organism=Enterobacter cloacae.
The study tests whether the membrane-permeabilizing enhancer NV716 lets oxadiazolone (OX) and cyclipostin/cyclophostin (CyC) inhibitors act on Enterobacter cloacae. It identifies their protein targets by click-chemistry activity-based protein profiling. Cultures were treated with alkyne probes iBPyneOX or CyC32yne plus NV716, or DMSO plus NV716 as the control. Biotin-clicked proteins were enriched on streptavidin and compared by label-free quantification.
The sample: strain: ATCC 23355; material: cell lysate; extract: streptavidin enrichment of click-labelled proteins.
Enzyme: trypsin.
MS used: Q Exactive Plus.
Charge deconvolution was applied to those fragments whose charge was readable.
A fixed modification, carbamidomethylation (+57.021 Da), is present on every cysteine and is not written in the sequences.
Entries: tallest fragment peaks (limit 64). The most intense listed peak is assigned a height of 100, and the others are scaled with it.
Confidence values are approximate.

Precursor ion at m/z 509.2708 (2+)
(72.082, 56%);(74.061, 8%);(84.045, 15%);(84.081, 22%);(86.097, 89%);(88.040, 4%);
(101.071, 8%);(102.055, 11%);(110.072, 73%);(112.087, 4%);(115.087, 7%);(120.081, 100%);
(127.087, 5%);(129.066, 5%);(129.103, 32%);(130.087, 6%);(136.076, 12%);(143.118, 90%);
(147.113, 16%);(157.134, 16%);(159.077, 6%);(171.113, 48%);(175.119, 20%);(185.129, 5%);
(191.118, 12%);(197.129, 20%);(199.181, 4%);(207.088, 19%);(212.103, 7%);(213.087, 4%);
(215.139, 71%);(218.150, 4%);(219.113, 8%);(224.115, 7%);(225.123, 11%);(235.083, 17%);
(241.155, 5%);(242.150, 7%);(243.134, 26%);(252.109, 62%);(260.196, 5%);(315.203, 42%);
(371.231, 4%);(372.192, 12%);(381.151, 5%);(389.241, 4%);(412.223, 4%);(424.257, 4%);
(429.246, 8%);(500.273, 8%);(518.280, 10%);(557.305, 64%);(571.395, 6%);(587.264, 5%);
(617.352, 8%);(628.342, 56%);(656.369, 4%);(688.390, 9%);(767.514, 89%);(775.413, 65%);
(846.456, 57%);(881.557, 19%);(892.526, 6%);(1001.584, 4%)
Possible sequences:
1. ELFAGANPAK, 99%
Backbone bonds with an ion: 7 of 9 | Observed mass: 1016.527 Da | Order not fixed by the main ion series: E1-L2, G5-A6
Peak assignments: 84.045 is imm E-H2O, 84.081 is imm K-NH3, 86.097 is imm L/I, 101.071 is AG-CO internal, 102.055 is a1, 120.081 is imm F, 129.066 is AG internal, 129.103 is y1-H2O, 130.087 is y1-NH3, 147.113 is y1, 191.118 is FA-CO internal, 212.103 is NP internal, 215.139 is a2, 218.150 is y2, 219.113 is FA internal, 225.123 is b2-H2O, 243.134 is b2, 315.203 is y3, 372.192 is b3-H2O, 412.223 is y4-NH3, 429.246 is y4, 557.305 is y6, 628.342 is y7, 775.413 is y8